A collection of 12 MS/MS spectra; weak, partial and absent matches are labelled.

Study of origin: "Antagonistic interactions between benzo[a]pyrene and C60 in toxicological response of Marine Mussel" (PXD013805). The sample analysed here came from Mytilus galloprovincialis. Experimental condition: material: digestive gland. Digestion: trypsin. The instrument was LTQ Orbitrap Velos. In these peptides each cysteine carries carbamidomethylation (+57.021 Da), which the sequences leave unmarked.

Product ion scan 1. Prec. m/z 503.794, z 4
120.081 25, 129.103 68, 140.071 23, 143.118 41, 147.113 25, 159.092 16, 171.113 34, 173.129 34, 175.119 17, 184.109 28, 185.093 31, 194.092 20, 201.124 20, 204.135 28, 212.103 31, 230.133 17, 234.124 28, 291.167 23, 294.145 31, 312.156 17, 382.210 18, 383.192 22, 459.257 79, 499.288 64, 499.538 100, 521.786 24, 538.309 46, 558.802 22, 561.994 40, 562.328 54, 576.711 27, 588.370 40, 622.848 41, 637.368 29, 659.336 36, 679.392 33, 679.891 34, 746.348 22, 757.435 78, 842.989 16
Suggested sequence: QTVAVGVIKEVTKAEPASGK
Chance of being right: 0.99
Backbone bonds with an ion: 10 of 19
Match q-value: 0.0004
Organism: Mytilus galloprovincialis
Peak annotations: 129.103 [y(1)-H2O], 143.118 [VA-CO internal], 147.113 [y(1)], 171.113 [VA internal], 173.129 [TV-CO internal], 201.124 [TV internal], 204.135 [y(2)], 212.103 [b(2)-H2O], 230.133 [y(5)(2+)], 291.167 [y(3)], 312.156 [b(3)-NH3], 382.210 [b(4)-H2O], 383.192 [b(4)-NH3], 459.257 [y(5)], 499.288 [b(5)], 499.538 [parent-NH3(4+)], 558.802 [y(11)(2+)], 561.994 [y(17)(3+)], 562.328 [y(17)(3+) M+1], 622.848 [y(12)(2+)], 637.368 [b(7)-H2O], 659.336 [y(7)], 679.392 [y(13)(2+)], 679.891 [y(13)(2+) M+1], 757.435 [y(15)(2+)]

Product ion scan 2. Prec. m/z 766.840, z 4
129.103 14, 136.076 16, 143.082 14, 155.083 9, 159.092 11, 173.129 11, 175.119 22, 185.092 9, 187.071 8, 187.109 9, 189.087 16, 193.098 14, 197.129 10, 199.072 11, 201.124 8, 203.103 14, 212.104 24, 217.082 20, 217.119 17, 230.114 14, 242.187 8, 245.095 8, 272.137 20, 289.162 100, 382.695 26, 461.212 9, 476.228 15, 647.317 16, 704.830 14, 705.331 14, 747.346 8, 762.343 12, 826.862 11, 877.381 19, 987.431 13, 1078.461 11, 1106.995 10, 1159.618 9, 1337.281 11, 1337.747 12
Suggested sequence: AASEGPM[Oxidation]KGVM[Oxidation]GYTEDDVVSEDFRGDNR
Chance of being right: 0.90
Backbone bonds with an ion: 12 of 27
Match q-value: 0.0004
Organism: Mytilus galloprovincialis
Peak annotations: 136.076 [Imm-Y], 143.082 [b(2)], 155.083 [GP internal], 175.119 [y(1)], 187.071 [EG internal], 187.109 [VS internal], 189.087 [SE-CO internal], 199.072 [SE-H2O internal], 212.104 [b(3)-H2O], 217.082 [SE internal], 230.114 [b(3)], 245.095 [PM[Oxidation] internal], 272.137 [y(2)-NH3], 289.162 [y(2)], 382.695 [y(6)(2+)], 461.212 [y(4)], 476.228 [DFRG internal], 647.317 [y(11)(2+)], 704.830 [y(12)(2+)], 705.331 [y(12)(2+) M+1], 762.343 [y(13)(2+)], 826.862 [y(14)(2+)], 877.381 [y(15)(2+)], 987.431 [y(17)(2+)], 1078.461 [y(9)-NH3]

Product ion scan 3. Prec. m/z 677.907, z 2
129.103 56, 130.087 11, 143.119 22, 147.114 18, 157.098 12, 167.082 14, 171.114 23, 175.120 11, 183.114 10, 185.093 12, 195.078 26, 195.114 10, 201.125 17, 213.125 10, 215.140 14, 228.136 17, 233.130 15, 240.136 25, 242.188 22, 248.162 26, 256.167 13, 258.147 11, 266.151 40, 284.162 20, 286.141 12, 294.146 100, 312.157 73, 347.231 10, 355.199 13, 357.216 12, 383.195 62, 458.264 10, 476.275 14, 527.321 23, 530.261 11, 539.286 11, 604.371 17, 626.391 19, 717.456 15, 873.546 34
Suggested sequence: [Gln->pyro-Glu]-QTVAVGVIKEVTK
Chance of being right: 0.99
Backbone bonds with an ion: 10 of 12
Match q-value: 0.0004
Organism: Mytilus galloprovincialis
Peak annotations: 129.103 [y(1)-H2O], 130.087 [y(1)-NH3], 143.119 [VA-CO internal], 147.114 [y(1)], 157.098 [VG internal], 171.114 [VA internal], 183.114 [TV-H2O internal], 185.093 [a(2)], 195.078 [b(2)-H2O], 201.125 [TV internal], 228.136 [AVG internal], 240.136 [KE-H2O internal], 242.188 [IK internal], 248.162 [y(2)], 256.167 [VGV internal], 258.147 [KE internal], 284.162 [a(3)], 294.146 [b(3)-H2O], 312.157 [b(3)], 347.231 [y(3)], 355.199 [a(4)], 357.216 [KEV internal], 383.195 [b(4)], 458.264 [y(4)-H2O], 476.275 [y(4)], 539.286 [b(6)], 604.371 [y(5)], 717.456 [y(6)], 873.546 [y(8)]

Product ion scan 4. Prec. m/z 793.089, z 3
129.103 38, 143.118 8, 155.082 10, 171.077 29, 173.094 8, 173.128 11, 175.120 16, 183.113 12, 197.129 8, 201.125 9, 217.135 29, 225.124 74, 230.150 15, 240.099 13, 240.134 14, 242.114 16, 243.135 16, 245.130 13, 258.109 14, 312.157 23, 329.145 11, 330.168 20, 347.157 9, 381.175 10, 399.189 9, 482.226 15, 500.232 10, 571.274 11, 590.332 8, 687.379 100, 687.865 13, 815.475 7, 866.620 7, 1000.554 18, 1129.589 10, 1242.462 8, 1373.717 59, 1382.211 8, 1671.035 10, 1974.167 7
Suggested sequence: [Acetyl]-SLSSTAVSTKPFEGQKPGTSGLR
Chance of being right: 0.90
Backbone bonds with an ion: 9 of 22
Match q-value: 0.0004
Organism: Mytilus galloprovincialis
Peak annotations: 155.082 [PG internal], 173.094 [TA internal], 173.128 [LS-CO internal], 175.120 [y(1)], 183.113 [LS-H2O internal], 201.125 [LS internal], 217.135 [PF-CO internal], 225.124 [b(2)-H2O], 230.150 [TK internal], 243.135 [b(2)], 245.130 [PF internal], 312.157 [b(3)-H2O], 330.168 [b(3)], 347.157 [SSTA internal], 399.189 [b(4)-H2O], 500.232 [b(5)-H2O], 571.274 [b(6)-H2O], 590.332 [y(6)], 687.379 [y(7)], 815.475 [y(8)], 1000.554 [y(10)], 1129.589 [y(11)], 1373.717 [y(13)]

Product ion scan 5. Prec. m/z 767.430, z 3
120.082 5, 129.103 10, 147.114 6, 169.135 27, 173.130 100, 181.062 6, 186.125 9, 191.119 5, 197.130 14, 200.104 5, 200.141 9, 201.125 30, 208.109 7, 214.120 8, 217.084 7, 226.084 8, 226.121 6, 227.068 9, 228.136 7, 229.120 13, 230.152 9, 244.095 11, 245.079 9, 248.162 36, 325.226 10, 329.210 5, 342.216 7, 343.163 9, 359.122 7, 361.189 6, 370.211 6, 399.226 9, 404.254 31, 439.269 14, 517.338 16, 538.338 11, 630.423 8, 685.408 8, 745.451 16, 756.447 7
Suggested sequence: SIPVKNVFAQDENIDIIGVTK
Chance of being right: 0.90
Backbone bonds with an ion: 7 of 20
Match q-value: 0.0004
Organism: Mytilus galloprovincialis
Peak annotations: 120.082 [Imm-F], 129.103 [y(1)-H2O], 147.114 [y(1)], 169.135 [PV-CO internal], 173.130 [a(2)], 186.125 [NV-CO internal], 197.130 [PV internal], 200.104 [AQ internal], 200.141 [NI-CO internal], 201.125 [b(2)], 214.120 [NV internal], 217.084 [DE-CO internal], 227.068 [DE-H2O internal], 228.136 [NI internal], 229.120 [ID internal], 230.152 [y(2)-H2O], 244.095 [QD internal], 245.079 [DE internal], 248.162 [y(2)], 325.226 [PVK internal], 342.216 [VKN internal], 343.163 [NID internal], 359.122 [DEN internal], 361.189 [NVF internal], 399.226 [DIIG internal], 404.254 [y(4)], 439.269 [PVKN internal], 517.338 [y(5)], 538.338 [PVKNV internal], 630.423 [y(6)], 685.408 [PVKNVF internal], 745.451 [y(7)]

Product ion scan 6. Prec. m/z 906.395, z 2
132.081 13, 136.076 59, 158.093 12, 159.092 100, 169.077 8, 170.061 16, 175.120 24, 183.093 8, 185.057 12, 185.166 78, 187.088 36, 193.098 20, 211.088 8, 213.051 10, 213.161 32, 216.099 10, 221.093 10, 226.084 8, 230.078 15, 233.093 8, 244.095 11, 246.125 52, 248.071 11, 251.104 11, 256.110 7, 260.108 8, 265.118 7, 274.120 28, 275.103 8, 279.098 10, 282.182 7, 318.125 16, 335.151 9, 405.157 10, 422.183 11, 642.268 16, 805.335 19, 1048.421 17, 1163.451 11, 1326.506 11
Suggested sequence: LVSWYDNEYGYSCR
Chance of being right: 0.99
Backbone bonds with an ion: 9 of 13
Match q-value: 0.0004
Organism: Mytilus galloprovincialis
Peak annotations: 136.076 [Imm-Y], 158.093 [y(1)-NH3], 159.092 [Imm-W], 175.120 [y(1)], 185.166 [a(2)], 193.098 [YG-CO internal], 213.161 [b(2)], 216.099 [NE-CO internal], 221.093 [YG internal], 226.084 [NE-H2O internal], 230.078 [DN internal], 233.093 [YS-H2O internal], 244.095 [NE internal], 246.125 [SW-CO internal], 248.071 [SC internal], 251.104 [YS internal], 256.110 [SW-H2O internal], 274.120 [SW internal], 279.098 [YD internal], 282.182 [b(3)-H2O], 318.125 [y(2)-NH3], 335.151 [y(2)], 405.157 [y(3)-NH3], 422.183 [y(3)], 642.268 [y(5)], 805.335 [y(6)], 1048.421 [y(8)], 1163.451 [y(9)], 1326.506 [y(10)]

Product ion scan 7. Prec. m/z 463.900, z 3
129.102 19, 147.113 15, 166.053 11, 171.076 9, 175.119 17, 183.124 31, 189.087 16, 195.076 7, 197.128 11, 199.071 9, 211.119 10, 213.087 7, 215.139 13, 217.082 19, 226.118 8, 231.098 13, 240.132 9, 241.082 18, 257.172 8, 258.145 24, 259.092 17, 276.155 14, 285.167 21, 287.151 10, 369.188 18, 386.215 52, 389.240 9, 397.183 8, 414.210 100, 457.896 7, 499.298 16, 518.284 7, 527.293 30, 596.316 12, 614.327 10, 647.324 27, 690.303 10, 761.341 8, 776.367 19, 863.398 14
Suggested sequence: RAGELSEEEIEK
Chance of being right: 0.99
Backbone bonds with an ion: 9 of 11
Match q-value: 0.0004
Organism: Mytilus galloprovincialis
Peak annotations: 129.102 [y(1)-H2O], 147.113 [y(1)], 189.087 [SE-CO internal], 199.071 [SE-H2O internal], 211.119 [b(2)-NH3], 217.082 [SE internal], 231.098 [EE-CO internal], 241.082 [EE-H2O internal], 257.172 [a(3)], 258.145 [y(2)-H2O], 259.092 [EE internal], 276.155 [y(2)], 285.167 [b(3)], 386.215 [a(4)], 389.240 [y(3)], 397.183 [b(4)-NH3], 414.210 [b(4)], 457.896 [parent-H2O(3+)], 499.298 [a(5)], 518.284 [y(4)], 527.293 [b(5)], 596.316 [b(6)-H2O], 614.327 [b(6)], 647.324 [y(5)], 776.367 [y(6)], 863.398 [y(7)]

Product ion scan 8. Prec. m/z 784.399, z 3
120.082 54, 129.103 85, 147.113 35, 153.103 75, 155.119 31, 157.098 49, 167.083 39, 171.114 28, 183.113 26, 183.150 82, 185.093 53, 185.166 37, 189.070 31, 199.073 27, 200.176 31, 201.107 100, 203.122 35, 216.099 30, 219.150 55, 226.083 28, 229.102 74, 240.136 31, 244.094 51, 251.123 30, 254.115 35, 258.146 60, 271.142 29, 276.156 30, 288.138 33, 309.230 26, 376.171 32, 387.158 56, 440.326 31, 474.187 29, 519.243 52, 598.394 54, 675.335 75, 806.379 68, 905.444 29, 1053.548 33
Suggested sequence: KVVISAPSSDSPMFVMGVNEEK
Chance of being right: 0.90
Backbone bonds with an ion: 8 of 21
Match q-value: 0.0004
Organism: Mytilus galloprovincialis
Peak annotations: 120.082 [Imm-F], 129.103 [y(1)-H2O], 147.113 [y(1)], 155.119 [b(3)-H2O(2+)], 200.176 [a(2)], 251.123 [y(4)-H2O(2+)], 258.146 [y(2)-H2O], 271.142 [GVN internal], 276.156 [y(2)], 288.138 [VMG internal], 309.230 [b(3)-H2O], 376.171 [PMF internal], 440.326 [b(4)], 474.187 [PSSDS internal], 519.243 [y(4)], 598.394 [b(6)], 675.335 [y(6)], 806.379 [y(7)], 905.444 [y(8)], 1053.548 [b(11)-H2O]

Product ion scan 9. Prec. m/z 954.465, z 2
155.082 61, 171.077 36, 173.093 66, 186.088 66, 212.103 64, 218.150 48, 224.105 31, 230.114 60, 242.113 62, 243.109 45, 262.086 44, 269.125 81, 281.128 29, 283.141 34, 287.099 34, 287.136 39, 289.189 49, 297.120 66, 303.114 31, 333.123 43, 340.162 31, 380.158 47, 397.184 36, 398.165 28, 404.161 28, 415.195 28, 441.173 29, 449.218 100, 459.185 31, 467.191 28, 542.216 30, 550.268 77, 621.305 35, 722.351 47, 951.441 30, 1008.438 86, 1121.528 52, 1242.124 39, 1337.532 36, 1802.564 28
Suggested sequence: ATQGGATSIIGGGDTATCAAK
Chance of being right: 0.99
Backbone bonds with an ion: 10 of 20
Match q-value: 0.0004
Organism: Mytilus galloprovincialis
Peak annotations: 155.082 [b(2)-H2O], 173.093 [b(2)], 186.088 [QG internal], 212.103 [TQ-H2O internal], 218.150 [y(2)], 230.114 [TQ internal], 243.109 [QGG internal], 262.086 [TC internal], 269.125 [TQG-H2O internal], 283.141 [b(3)-H2O], 287.099 [GGGD internal], 287.136 [TQG internal], 289.189 [y(3)], 303.114 [CAA internal], 333.123 [ATC internal], 340.162 [b(4)-H2O], 397.184 [b(5)-H2O], 398.165 [b(5)-NH3], 404.161 [ATCA internal], 415.195 [b(5)], 449.218 [y(4)], 550.268 [y(5)], 621.305 [y(6)], 722.351 [y(7)], 1008.438 [y(11)], 1121.528 [y(12)]

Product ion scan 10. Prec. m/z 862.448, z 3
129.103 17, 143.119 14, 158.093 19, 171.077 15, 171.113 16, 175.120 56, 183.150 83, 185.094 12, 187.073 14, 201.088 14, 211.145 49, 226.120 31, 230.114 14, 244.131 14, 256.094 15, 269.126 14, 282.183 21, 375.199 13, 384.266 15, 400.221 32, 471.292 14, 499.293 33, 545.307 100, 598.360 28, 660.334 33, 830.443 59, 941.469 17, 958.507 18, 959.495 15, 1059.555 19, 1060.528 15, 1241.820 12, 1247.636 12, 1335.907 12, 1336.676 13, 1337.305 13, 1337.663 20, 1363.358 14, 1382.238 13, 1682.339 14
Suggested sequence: VDKGVVPLAGTDGESTTQGLDGLAER
Chance of being right: 0.90
Backbone bonds with an ion: 11 of 25
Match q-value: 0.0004
Organism: Mytilus galloprovincialis
Peak annotations: 143.119 [GL-CO internal], 158.093 [y(1)-NH3], 171.113 [GL internal], 175.120 [y(1)], 183.150 [PL-CO internal], 187.073 [GE internal], 201.088 [AE internal], 211.145 [PL internal], 230.114 [TQ internal], 244.131 [DK internal], 282.183 [PLA internal], 375.199 [y(3)], 384.266 [KGVV internal], 400.221 [b(4)], 471.292 [a(5)], 499.293 [b(5)], 545.307 [y(5)], 598.360 [b(6)], 660.334 [y(6)], 830.443 [y(8)], 941.469 [y(9)-NH3], 958.507 [y(9)], 1059.555 [y(10)], 1247.636 [y(12)]

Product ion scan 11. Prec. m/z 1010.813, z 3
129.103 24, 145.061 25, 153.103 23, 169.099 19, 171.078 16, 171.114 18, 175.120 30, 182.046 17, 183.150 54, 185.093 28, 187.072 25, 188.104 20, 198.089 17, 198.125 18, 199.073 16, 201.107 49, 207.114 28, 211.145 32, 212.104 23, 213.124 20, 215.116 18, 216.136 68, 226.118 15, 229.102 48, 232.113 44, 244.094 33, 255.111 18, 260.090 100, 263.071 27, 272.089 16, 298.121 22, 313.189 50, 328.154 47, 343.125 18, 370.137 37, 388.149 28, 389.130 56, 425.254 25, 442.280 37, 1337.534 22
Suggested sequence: SGDAGIVDM[Oxidation]TPSKPMCVESFQTYAPLGR
Chance of being right: 0.30
Lower-ranked matches: SGDAGIVDMTPSKPM[Oxidation]CVESFQTYAPLGR (confidence 0.25)
Too few site-determining ions to place the modification firmly.
Peak annotations for the leading candidate: 145.061 [b(2)], 175.120 [y(1)], 215.116 [y(2)-NH3], 244.094 [GDA internal], 260.090 [b(3)], 313.189 [PSK internal], 370.137 [b(5)-H2O], 388.149 [b(5)], 425.254 [y(4)-NH3], 442.280 [y(4)]

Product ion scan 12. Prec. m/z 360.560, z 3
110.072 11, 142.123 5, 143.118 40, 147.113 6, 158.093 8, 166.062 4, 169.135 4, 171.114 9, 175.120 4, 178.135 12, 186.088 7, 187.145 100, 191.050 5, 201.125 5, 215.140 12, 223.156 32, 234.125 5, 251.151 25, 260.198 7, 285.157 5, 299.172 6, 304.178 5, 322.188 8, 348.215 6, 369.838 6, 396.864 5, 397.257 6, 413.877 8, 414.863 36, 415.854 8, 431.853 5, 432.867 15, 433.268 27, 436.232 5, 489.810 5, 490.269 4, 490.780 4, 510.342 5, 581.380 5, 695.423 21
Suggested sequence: TLGINALHIK
Chance of being right: 0.99
Backbone bonds with an ion: 8 of 9
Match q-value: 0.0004
Organism: Mytilus galloprovincialis
Peak annotations: 110.072 [Imm-H], 143.118 [LG-CO internal], 147.113 [y(1)], 158.093 [NA-CO internal], 171.114 [LG internal], 186.088 [NA internal], 187.145 [a(2)], 215.140 [b(2)], 223.156 [LH-CO internal], 251.151 [LH internal], 260.198 [y(2)], 285.157 [GIN internal], 299.172 [INA internal], 322.188 [ALH internal], 348.215 [y(6)(2+)], 397.257 [y(3)], 433.268 [y(8)(2+)], 436.232 [NALH internal], 489.810 [y(9)(2+)], 510.342 [y(4)], 581.380 [y(5)], 695.423 [y(6)]